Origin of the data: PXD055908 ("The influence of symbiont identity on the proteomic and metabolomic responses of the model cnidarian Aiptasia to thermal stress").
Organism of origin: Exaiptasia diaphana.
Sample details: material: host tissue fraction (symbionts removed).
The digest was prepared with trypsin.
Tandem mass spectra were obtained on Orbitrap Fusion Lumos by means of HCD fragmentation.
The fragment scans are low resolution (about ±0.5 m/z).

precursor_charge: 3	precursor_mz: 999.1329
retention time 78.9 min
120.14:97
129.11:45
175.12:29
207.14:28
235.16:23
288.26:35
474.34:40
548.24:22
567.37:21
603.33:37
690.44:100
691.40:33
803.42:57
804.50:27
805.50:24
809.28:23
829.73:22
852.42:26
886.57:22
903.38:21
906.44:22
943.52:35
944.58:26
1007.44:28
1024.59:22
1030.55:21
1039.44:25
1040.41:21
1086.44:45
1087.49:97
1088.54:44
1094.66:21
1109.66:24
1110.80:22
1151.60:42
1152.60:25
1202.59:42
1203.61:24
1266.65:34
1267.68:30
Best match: FSTDDFVDSLKVFDIDGSGM(+15.99)ISEGELR, probable
Modifications: oxidation on M20 | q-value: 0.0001 | Source protein: EF-hand domain-containing protein (A0A913YC10) | Taxon: Exaiptasia diaphana
Peak labels: 175.12 [y1] | 288.26 [y2] | 474.34 [y4] | 603.33 [y5] | 803.42 [y7] | 1007.44 [y9] | 1094.66 [y10] | 1151.60 [y11] | 1266.65 [y12] | 235.16 [b2] | 809.28 [b14²⁺] | 548.24 [b5-H2O] | 207.14 [a2] | 690.44 [y6 or y13²⁺] | 120.14 [imm F] | 804.50 [y7 iso1] | 1152.60 [y11 iso1] | 1267.68 [y12 iso1]